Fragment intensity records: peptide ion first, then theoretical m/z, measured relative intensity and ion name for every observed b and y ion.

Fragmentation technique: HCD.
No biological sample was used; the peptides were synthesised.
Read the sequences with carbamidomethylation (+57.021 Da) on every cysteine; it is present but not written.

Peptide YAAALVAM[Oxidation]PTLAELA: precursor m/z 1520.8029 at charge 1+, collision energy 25
mz:1431.755 ab:18 = b14+
mz:1318.671 ab:28 = b13+
mz:1189.629 ab:24 = b12+
mz:1118.591 ab:21 = b11+
mz:1005.507 ab:22 = b10+
mz:932.476 ab:17 = y9+
mz:861.439 ab:36 = y8+
mz:807.407 ab:100 = b8+
mz:714.403 ab:91 = y7+
mz:660.372 ab:32 = b7+
mz:589.334 ab:23 = b6+
mz:490.266 ab:18 = b5+
mz:377.182 ab:10 = b4+

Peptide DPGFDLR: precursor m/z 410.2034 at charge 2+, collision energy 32
mz:704.373 ab:2 = y6+
mz:645.288 ab:1 = b6+
mz:607.320 ab:61 = y5+
mz:550.298 ab:11 = y4+
mz:532.204 ab:1 = b5+
mz:417.177 ab:9 = b4+
mz:403.230 ab:18 = y3+
mz:352.690 ab:23 = y6++
mz:288.203 ab:100 = y2+
mz:275.653 ab:1 = y4++
mz:270.108 ab:9 = b3+
mz:213.087 ab:12 = b2+
mz:175.119 ab:11 = y1+

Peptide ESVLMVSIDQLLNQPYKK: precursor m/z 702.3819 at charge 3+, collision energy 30
mz:1446.795 ab:18 = y12+
mz:1246.679 ab:18 = y10+
mz:1131.652 ab:11 = y9+
mz:1003.594 ab:11 = y8+
mz:945.032 ab:13 = y16++
mz:895.498 ab:46 = y15++
mz:890.509 ab:29 = y7+
mz:838.956 ab:76 = y14++
mz:777.425 ab:21 = y6+
mz:773.435 ab:100 = y13++
mz:723.901 ab:89 = y12++
mz:680.385 ab:15 = y11++
mz:623.843 ab:12 = y10++
mz:535.324 ab:37 = y4+
mz:389.216 ab:11 = y6++
mz:332.195 ab:30 = y5++
mz:316.150 ab:23 = b3+
mz:275.208 ab:11 = y2+
mz:217.082 ab:26 = b2+
mz:147.113 ab:22 = y1+

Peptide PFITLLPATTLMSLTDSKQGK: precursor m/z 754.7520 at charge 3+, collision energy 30
mz:1577.820 ab:21 = y15+
mz:1409.730 ab:6 = y13+
mz:1308.683 ab:9 = y12+
mz:1207.635 ab:10 = y11+
mz:1094.551 ab:41 = y10+
mz:1083.098 ab:3 = y20++
mz:1009.564 ab:5 = y19++
mz:963.511 ab:46 = y9+
mz:953.022 ab:15 = y18++
mz:876.479 ab:16 = y8+
mz:853.518 ab:3 = b8+
mz:845.956 ab:33 = y16++
mz:789.414 ab:100 = y15++
mz:782.481 ab:5 = b7+
mz:763.394 ab:33 = y7+
mz:705.369 ab:15 = y13++
mz:685.428 ab:31 = b6+
mz:662.347 ab:13 = y6+
mz:604.321 ab:2 = y11++
mz:572.344 ab:24 = b5+
mz:547.779 ab:3 = y10++
mz:547.320 ab:17 = y5+
mz:459.260 ab:17 = b4+
mz:358.213 ab:25 = b3+
mz:332.193 ab:11 = y3+
mz:245.128 ab:81 = b2+
mz:204.134 ab:3 = y2+
mz:147.113 ab:8 = y1+

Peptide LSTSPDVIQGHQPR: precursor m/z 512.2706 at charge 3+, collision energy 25
mz:1146.601 ab:4 = y10+
mz:1049.549 ab:1 = y9+
mz:934.522 ab:1 = y8+
mz:835.453 ab:8 = y7+
mz:722.369 ab:11 = y6+
mz:711.360 ab:76 = y13++
mz:700.351 ab:1 = b7+
mz:667.844 ab:100 = y12++
mz:617.320 ab:52 = y11++
mz:594.311 ab:12 = y5+
mz:573.804 ab:100 = y10++
mz:537.289 ab:3 = y4+
mz:525.278 ab:4 = y9++
mz:467.764 ab:7 = y8++
mz:418.230 ab:2 = y7++
mz:400.230 ab:4 = y3+
mz:389.203 ab:1 = b4+
mz:361.688 ab:1 = y6++
mz:302.171 ab:1 = b3+
mz:272.172 ab:7 = y2+
mz:201.123 ab:21 = b2+
mz:175.119 ab:1 = y1+

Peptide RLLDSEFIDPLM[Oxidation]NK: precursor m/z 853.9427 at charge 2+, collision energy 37
mz:1299.694 ab:5 = b11+
mz:1089.557 ab:100 = b9+
mz:974.531 ab:8 = b8+
mz:861.446 ab:15 = b7+
mz:714.378 ab:17 = b6+
mz:618.328 ab:19 = y5+
mz:593.809 ab:2 = b10++
mz:521.275 ab:2 = y4+
mz:498.303 ab:31 = b4+
mz:408.191 ab:12 = y3+
mz:383.277 ab:2 = b3+
mz:261.156 ab:17 = y2+
mz:147.113 ab:14 = y1+